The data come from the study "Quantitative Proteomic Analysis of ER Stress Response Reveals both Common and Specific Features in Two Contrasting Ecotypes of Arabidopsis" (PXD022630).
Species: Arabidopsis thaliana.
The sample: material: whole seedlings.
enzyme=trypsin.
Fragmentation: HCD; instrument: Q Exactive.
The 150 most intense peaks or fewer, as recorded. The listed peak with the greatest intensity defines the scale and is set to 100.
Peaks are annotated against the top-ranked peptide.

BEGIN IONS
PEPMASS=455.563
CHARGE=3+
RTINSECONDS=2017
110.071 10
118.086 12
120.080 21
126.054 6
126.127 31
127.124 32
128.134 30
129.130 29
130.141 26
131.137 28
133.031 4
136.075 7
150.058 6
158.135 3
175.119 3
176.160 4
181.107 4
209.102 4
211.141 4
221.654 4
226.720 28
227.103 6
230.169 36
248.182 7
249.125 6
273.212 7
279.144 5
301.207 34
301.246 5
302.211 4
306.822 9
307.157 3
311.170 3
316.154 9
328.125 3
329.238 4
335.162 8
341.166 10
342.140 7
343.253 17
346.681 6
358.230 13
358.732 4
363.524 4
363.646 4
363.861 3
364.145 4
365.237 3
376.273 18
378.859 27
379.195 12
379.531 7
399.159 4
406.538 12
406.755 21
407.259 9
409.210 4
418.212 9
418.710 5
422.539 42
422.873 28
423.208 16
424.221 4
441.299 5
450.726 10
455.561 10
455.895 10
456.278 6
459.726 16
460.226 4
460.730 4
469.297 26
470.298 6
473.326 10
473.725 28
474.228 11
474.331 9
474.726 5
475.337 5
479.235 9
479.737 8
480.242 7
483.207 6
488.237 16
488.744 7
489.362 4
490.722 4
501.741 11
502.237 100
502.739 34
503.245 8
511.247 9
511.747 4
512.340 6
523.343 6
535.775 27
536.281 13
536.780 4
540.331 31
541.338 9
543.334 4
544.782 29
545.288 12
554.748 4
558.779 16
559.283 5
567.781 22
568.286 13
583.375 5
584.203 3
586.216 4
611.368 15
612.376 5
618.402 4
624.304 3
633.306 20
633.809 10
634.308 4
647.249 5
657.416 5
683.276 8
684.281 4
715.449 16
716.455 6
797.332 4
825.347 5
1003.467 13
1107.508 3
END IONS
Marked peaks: 118.086 = y(1) | 126.127 = tag reporter | 127.124 = tag reporter | 128.134 = tag reporter | 129.130 = tag reporter | 130.141 = tag reporter | 131.137 = tag reporter | 230.169 = intact tag | 249.125 = y(2) | 273.212 = a(1) | 301.207 = b(1) | 302.211 = b(1)+i | 441.299 = a(3) | 455.561 = prec^3 | 455.895 = prec^3+i | 469.297 = b(3) | 470.298 = b(3)+i | 512.340 = a(4) | 540.331 = b(4) | 541.338 = b(4)+i | 583.375 = a(5) | 586.216 = y(5) | 611.368 = b(5) | 612.376 = b(5)+i | 683.276 = y(6) | 684.281 = y(6)+i | 825.347 = y(8) | 1003.467 = b(9)
Match: [TMT6plex]-APAAAAPEGLMV + a calcium ion in place of two protons (+37.947 Da) (site open), 0.90
Precursor neutral mass: 1363.667 Da